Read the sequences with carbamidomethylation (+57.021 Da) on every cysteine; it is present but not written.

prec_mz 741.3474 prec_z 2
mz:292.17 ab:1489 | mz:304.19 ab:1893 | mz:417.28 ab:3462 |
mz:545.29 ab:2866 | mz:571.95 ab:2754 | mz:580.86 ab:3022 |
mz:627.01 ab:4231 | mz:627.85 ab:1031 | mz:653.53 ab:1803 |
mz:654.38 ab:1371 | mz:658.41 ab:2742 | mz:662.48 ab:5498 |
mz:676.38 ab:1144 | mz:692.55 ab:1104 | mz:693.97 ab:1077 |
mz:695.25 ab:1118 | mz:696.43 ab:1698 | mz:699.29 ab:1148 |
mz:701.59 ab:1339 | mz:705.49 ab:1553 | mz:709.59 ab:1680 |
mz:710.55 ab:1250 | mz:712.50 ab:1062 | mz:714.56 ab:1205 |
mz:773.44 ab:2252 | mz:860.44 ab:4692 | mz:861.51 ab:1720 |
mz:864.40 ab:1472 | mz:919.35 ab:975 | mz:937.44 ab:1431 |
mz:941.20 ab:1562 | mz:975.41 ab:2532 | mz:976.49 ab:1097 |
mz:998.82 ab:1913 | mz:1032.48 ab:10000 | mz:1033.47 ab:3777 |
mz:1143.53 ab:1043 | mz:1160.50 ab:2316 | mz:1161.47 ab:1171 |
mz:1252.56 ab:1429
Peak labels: y3 +LER = 417.28; y4 +Q = 545.29; y5 +L = 658.41; y6 +D = 773.44; y7 +S = 860.44; y8 +D = 975.41; y9 +G = 1032.48; y10++ +Q = 580.86; y11++ +Y = 662.48; b9 = 937.44; y10-NH3 = 1143.53; y10-H2O++ = 571.95; b9-H2O = 919.35; y2 or b3-H2O = 304.19; y10 or b11-H2O = 1160.50; y7 iso1 = 861.51; y8 iso1 = 976.49; y9 iso1 = 1033.47
Suggested sequence: GTYQGDSDLQLER
ID confidence: 99%
Modifications: none | Precursor mass error: +0.6 ppm | Matched intensity: 62% | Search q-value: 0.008 | Precursor neutral mass: 1480.680 Da | Termini: one end was not made by the enzyme | Residues whose order the peaks leave open: G1-T2, L11-R13

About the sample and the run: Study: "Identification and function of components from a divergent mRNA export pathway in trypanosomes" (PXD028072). Source species: Trypanosoma cruzi Dm28c. Enzyme: trypsin. MS/MS acquired on LTQ Orbitrap XL ETD. MS2 resolution: low (0.5 m/z tolerance).